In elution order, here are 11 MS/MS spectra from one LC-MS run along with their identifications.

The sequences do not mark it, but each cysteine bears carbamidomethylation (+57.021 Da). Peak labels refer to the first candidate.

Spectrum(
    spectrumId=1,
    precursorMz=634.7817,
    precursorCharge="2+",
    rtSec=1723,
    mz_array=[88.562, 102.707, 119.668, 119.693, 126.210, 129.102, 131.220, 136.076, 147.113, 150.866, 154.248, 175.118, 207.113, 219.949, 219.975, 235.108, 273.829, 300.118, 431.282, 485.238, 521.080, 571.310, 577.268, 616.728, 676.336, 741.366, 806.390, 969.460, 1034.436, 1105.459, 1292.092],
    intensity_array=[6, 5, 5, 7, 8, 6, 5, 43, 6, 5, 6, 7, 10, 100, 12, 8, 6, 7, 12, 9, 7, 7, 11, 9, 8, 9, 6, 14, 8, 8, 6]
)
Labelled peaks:
y1 +R 175.118
y5 577.268
y6 +V 676.336
b2 +YA 235.108
a2 207.113
Imm-Y 136.076
Call: YADNEVNSNSR (confidence 0.90)
Mass error: +4.7 ppm
Protein match: Myosin heavy chain-like, isoform G (Mhcl, Q0KI67)

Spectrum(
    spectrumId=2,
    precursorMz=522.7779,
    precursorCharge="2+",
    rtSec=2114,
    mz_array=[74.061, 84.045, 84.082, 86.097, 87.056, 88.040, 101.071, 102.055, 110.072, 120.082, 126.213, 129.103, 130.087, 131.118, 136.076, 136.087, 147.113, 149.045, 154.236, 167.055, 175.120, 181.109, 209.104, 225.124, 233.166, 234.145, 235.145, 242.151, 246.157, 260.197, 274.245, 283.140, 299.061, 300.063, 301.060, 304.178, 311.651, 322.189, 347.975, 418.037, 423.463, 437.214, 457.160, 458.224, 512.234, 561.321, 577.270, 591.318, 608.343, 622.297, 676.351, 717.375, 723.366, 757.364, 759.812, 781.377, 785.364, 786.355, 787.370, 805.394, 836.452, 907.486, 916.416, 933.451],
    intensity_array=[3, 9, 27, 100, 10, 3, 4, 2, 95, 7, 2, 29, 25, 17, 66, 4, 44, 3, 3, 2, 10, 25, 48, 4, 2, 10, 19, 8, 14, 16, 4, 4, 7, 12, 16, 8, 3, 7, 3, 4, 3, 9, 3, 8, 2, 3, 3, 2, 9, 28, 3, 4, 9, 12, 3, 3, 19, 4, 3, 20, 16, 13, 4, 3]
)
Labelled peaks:
y1 +K 147.113
y2 +I 260.197
y5 +QGY 608.343
y6 +D 723.366
y7 +I 836.452
y8 +A 907.486
b2 +HA 209.104
b3 +I 322.189
b4 +D 437.214
b5(2+) +Q 283.140
b6 +G 622.297
b6(2+) 311.651
b7 +Y 785.364
y1-H2O 129.103
y1-NH3 130.087
y5-NH3 591.318
b3-H2O 304.178
a2 181.109
a7 757.364
Imm-Q-NH3 84.045
Imm-K-NH3 84.082
Imm-L/I 86.097
Imm-D 88.040
Imm-Q 101.071
Imm-H 110.072
Imm-Y 136.076
Call: HAIDQGYIK (confidence 0.99)
Mass error: +1.2 ppm
Protein match: LD10016p (Dmel\CG2004, Q9W3C3)
Likely co-fragmented peptide: IQEDTEALK, 2+, precursor 523.77. Ions: b2 242.151, y5 561.321, y6 676.351, y7 805.394, y8 933.451

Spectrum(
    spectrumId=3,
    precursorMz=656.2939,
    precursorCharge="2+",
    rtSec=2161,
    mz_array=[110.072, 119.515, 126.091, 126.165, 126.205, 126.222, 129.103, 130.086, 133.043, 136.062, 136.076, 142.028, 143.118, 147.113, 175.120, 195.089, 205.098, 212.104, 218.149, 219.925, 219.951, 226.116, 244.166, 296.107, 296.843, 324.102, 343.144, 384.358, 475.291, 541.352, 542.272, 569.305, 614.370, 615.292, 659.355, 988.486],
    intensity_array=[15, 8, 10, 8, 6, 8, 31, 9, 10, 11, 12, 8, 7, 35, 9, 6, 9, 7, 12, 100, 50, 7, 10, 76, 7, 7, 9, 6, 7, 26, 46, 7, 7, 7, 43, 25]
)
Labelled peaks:
y1 +K 147.113
y2 +A 218.149
y6 659.355
y9 +SNQ 988.486
b2 +CY 324.102
y1-H2O 129.103
y1-NH3 130.086
a1 133.043
a2 296.107
internal-PNM 343.144
Imm-Y 136.076
Call: CYSNQPNMVAK (confidence 0.90)
Mass error: -1.1 ppm
Protein match: Protein Obscurin (Obsc, A8DYP0)

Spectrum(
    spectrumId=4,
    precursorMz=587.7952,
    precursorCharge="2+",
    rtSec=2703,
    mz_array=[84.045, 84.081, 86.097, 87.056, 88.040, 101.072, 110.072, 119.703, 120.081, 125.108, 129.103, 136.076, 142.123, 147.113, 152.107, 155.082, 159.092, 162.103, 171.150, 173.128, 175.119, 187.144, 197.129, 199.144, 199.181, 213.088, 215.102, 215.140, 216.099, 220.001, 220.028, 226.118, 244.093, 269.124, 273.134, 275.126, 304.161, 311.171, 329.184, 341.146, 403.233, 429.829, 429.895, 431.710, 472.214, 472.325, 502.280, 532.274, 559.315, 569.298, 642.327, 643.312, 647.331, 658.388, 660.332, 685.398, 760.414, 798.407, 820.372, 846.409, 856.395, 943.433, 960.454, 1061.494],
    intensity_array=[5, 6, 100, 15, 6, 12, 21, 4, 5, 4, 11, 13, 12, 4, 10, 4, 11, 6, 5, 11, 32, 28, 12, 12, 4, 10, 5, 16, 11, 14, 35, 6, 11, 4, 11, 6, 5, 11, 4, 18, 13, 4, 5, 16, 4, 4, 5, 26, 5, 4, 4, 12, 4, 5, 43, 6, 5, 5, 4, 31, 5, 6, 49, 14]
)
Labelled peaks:
y1 +R 175.119
y2 +E 304.161
y3 +V 403.233
y4 +E 532.274
y5 +Q 660.332
y6 +W 846.409
y7 +N 960.454
y8 +T 1061.494
b2 +LT 215.140
b3 +N 329.184
b5 +WQ 643.312
y5-H2O 642.327
y7-NH3 943.433
y7-NH3(2+) 472.214
b2-H2O 197.129
b3-H2O 311.171
a2 187.144
internal-TN 216.099
Imm-E-H2O 84.045
Imm-L/I 86.097
Imm-N 87.056
Imm-Q 101.072
Imm-W 159.092
Call: LTNWQEVER (confidence 0.99)
Mass error: -1.7 ppm
Protein match: Tiggrin (Tig, Q9VMD9)

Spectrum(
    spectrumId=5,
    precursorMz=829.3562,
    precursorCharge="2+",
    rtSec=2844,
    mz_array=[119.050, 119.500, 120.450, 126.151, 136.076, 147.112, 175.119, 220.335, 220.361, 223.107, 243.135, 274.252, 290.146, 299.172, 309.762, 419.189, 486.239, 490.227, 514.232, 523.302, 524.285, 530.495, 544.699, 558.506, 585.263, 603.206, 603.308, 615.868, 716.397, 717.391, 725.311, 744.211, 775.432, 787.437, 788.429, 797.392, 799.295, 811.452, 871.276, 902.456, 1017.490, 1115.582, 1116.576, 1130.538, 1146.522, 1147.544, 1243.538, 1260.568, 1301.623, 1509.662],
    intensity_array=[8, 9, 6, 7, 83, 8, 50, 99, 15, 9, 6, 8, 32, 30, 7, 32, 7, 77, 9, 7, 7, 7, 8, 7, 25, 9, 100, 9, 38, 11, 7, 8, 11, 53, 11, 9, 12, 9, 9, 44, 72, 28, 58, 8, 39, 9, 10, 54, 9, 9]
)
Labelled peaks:
y1 +R 175.119
y2 +D 290.146
y3 +E 419.189
y4 +A 490.227
y5 +L 603.308
y6 +I 716.397
y7 +A 787.437
y8 +D 902.456
y9 +D 1017.490
y10 +E 1146.522
y11 +N 1260.568
b7 871.276
y11-NH3 1243.538
a2 223.107
Imm-Y 136.076
Call: YSM(+15.99)NEDDAILAEDR (confidence 0.99)
Mass error: +2.5 ppm
Protein match: Adenosine kinase (Adk2, Q86NZ5)

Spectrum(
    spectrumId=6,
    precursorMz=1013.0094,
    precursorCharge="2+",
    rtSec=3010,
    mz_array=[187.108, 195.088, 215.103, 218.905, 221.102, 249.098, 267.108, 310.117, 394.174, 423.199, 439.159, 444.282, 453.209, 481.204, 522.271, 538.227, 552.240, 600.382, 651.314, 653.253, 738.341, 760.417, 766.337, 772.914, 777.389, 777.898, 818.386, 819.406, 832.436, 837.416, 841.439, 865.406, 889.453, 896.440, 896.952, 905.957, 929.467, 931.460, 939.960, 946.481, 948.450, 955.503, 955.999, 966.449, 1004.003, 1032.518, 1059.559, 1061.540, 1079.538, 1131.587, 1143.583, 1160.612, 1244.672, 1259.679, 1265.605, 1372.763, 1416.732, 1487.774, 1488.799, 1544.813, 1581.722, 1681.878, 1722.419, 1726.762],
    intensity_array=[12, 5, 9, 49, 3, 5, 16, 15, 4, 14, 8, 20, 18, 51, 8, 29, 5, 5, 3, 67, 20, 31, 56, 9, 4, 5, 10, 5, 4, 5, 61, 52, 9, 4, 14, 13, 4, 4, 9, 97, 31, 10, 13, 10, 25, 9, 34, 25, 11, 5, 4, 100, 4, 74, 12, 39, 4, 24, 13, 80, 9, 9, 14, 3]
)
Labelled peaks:
y4 444.282
y5 +R 600.382
y6 +C 760.417
y7 +E 889.453
y8 +G 946.481
y9 +I 1059.559
y10 +T 1160.612
y11 +V 1259.679
y12 +I 1372.763
y13 +D 1487.774
y14 +G 1544.813
y14(2+) 772.914
y15 +H 1681.878
y15(2+) 841.439
y16(2+) +E 905.957
y17(2+) +V 955.503
b2 +DV 215.103
b4 +EH 481.204
b5 +G 538.227
b6 +D 653.253
b7 +I 766.337
b8 +V 865.406
b9 +T 966.449
b10 +I 1079.538
b12 +GE 1265.605
b14 +CR 1581.722
b16(2+) +PL 896.440
b17(2+) +S 939.960
y10-NH3 1143.583
y15-H2O(2+) 832.436
y16-H2O(2+) 896.952
b9-H2O 948.450
b10-H2O 1061.540
a2 187.108
a4 453.209
a7 738.341
a8 837.416
precursor-H2O(2+) 1004.003
internal-HG 195.088
internal-EH-H2O 249.098
internal-EH 267.108
internal-HGD 310.117
internal-VEHG 423.199
internal-EHGD 439.159
y17(2+)+i 955.999
Call: DVEHGDIVTIGECRPLSK (confidence 0.99)
Mass error: +2.2 ppm

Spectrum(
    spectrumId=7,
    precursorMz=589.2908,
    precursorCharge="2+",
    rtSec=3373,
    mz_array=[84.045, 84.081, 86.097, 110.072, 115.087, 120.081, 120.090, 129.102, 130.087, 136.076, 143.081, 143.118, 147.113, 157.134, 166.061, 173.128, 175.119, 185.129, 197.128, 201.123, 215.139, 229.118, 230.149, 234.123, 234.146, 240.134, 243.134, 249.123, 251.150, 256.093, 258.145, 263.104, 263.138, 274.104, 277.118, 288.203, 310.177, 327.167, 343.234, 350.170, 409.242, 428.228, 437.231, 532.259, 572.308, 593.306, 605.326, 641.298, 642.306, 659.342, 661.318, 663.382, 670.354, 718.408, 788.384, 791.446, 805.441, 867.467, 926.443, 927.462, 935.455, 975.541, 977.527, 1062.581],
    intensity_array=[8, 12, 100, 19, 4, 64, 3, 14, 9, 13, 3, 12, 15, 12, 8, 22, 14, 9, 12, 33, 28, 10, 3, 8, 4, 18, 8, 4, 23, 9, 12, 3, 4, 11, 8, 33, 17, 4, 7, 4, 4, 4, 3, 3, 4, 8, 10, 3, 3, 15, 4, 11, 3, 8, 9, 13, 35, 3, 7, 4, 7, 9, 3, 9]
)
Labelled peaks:
y1 +K 147.113
y2 +Y 310.177
y3 +V 409.242
y4 +Y 572.308
y5 +S 659.342
y6 +E 788.384
y7 +F 935.455
b2 +EL 243.134
y1-H2O 129.102
y1-NH3 130.087
y5-NH3 642.306
a2 215.139
internal-SYV 350.170
Imm-E-H2O 84.045
Imm-K-NH3 84.081
Imm-L/I 86.097
Imm-F 120.081
Imm-Y 136.076
Call: ELFESYVYK (confidence 0.99)
Mass error: -2.8 ppm
Protein match: Transmembrane GTPase Marf (Marf, Q7YU24)

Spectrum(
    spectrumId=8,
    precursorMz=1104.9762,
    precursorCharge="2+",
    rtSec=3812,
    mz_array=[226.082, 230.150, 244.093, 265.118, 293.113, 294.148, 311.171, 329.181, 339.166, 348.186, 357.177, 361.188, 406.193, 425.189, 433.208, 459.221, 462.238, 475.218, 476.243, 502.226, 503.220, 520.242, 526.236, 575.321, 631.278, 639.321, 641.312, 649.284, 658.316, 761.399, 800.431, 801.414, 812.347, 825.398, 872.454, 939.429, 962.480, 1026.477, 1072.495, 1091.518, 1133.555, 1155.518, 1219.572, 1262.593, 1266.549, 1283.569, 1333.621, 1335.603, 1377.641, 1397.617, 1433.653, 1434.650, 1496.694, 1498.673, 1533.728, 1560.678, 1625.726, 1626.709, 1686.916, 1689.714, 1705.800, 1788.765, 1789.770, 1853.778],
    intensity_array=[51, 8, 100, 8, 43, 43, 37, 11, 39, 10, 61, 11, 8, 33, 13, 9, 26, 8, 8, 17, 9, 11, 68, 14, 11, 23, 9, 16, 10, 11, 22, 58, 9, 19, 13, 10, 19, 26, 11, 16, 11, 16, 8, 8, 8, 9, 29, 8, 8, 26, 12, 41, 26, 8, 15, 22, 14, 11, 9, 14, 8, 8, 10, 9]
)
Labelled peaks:
y2 +M(+15.99)K 294.148
y3 +M 425.189
y4 +T 526.236
y5 +L 639.321
y6 +W 825.398
y8 +SN 1026.477
y9 +E 1155.518
y10 +Q 1283.569
y11 +N 1397.617
y12 +Y 1560.678
y13 +E 1689.714
b2 +EN 244.093
b3 +I 357.177
b4 +Y 520.242
b5 +E 649.284
b6 +Y 812.347
y2-CH4SO 230.150
y3-CH4SO 361.188
y4-CH4SO 462.238
y5-CH4SO 575.321
y6-CH4SO 761.399
y8-CH4SO 962.480
y9-CH4SO 1091.518
y10-CH4SO 1219.572
y10-NH3 1266.549
y11-CH4SO 1333.621
y13-CH4SO 1625.726
b2-H2O 226.082
b3-H2O 339.166
b4-H2O 502.226
b4-NH3 503.220
b5-H2O 631.278
a3 329.181
internal-YE-CO 265.118
internal-YE 293.113
Call: ENIYEYNQESNWLTMM(+15.99)K (confidence 0.85) / none of these (confidence 0.15)
Mass error: -5.7 ppm
Protein match: Larval serum protein 1 alpha chain (Lsp1alpha, P11995)
Likely co-fragmented peptide: FGLDATAVGDEGGFAPNIQSNK, 2+, precursor 1104.54. Ions: y3 348.186, b4 433.208, y4 476.243, y7 800.431

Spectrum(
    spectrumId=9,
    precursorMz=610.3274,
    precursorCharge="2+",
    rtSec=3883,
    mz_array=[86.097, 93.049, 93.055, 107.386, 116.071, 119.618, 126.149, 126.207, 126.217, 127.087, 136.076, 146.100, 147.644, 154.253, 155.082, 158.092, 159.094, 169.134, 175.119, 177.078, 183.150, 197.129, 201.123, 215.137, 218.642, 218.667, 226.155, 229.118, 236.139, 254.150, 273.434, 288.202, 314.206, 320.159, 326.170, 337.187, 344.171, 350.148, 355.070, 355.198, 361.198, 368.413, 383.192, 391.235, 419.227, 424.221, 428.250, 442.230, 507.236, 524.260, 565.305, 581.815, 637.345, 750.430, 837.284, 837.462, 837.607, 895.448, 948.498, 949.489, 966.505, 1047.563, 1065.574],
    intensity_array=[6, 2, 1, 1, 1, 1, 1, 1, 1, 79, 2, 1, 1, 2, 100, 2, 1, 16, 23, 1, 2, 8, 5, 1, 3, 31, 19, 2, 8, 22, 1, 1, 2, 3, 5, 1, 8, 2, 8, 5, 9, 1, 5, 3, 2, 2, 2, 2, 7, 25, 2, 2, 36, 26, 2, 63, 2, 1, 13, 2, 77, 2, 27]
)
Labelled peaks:
y1 +R 175.119
y2 +W 361.198
y3 +Y 524.260
y4 +I 637.345
y5 +L 750.430
y6 +S 837.462
y7 +E 966.505
y8 +V 1065.574
y9(2+) +P 581.815
b2 +GP 155.082
b3 +V 254.150
b4 +E 383.192
y1-NH3 158.092
y2-NH3 344.171
y3-NH3 507.236
y7-H2O 948.498
y8-H2O 1047.563
b3-H2O 236.139
a2 127.087
a3 226.155
a4 355.198
internal-PV-CO 169.134
internal-PV 197.129
internal-SL 201.123
internal-VE 229.118
internal-SLI 314.206
internal-PVE 326.170
internal-YW 350.148
Imm-L/I 86.097
Imm-Y 136.076
Imm-W 159.094
Call: GPVESLIYWR (confidence 0.99)
Mass error: +0.4 ppm
Protein match: Reticulon-like protein (Rtnl1, Q9VMW4)

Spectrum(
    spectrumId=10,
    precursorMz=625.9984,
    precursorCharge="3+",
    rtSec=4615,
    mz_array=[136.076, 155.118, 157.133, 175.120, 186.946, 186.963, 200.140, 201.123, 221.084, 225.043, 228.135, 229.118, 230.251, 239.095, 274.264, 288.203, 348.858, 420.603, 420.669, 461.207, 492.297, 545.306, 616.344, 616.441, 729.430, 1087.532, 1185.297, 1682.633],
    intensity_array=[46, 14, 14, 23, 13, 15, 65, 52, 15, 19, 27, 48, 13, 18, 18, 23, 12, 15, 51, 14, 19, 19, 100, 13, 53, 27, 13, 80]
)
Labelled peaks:
y1 +R 175.120
y2 +I 288.203
y4 +QE 545.306
y5 +A 616.344
y6 +L 729.430
y9 +DNE 1087.532
b2 +NL 228.135
a2 200.140
internal-LD-CO 201.123
internal-LD 229.118
Imm-Y 136.076
Call: NLATYLLDNELAQEIR (confidence 0.90)
Mass error: -0.2 ppm
Protein match: LD23561p (Dmel\CG5854, Q9VCF8)

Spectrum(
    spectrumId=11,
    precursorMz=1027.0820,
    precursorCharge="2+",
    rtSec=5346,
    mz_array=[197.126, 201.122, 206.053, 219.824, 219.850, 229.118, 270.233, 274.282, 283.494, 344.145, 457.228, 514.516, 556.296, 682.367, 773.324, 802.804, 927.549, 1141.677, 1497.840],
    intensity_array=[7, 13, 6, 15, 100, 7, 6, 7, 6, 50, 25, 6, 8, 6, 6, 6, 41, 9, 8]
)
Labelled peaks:
y8 927.549
y10 +TL 1141.677
y13 +INE 1497.840
b2 +DL 229.118
b3 +D 344.145
b4 +I 457.228
b5 +V 556.296
a2 201.122
Call: DLDIVINETLPTLEQLVK (confidence 0.90)
Mass error: +6.8 ppm
Protein match: IP11040p (Dmel\CG18547, Q9VGF3)

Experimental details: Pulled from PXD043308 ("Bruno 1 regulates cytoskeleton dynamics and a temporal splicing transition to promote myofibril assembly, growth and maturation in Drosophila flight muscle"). Sample species: Drosophila melanogaster. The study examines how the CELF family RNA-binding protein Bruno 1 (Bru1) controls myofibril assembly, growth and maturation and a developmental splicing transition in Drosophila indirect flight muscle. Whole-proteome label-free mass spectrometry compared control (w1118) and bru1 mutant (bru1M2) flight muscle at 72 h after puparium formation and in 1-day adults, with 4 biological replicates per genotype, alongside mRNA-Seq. Experimental condition: material: flight muscle. Proteins were subjected to digestion with trypsin. Spectra from Q Exactive HF, fragmentation method HCD.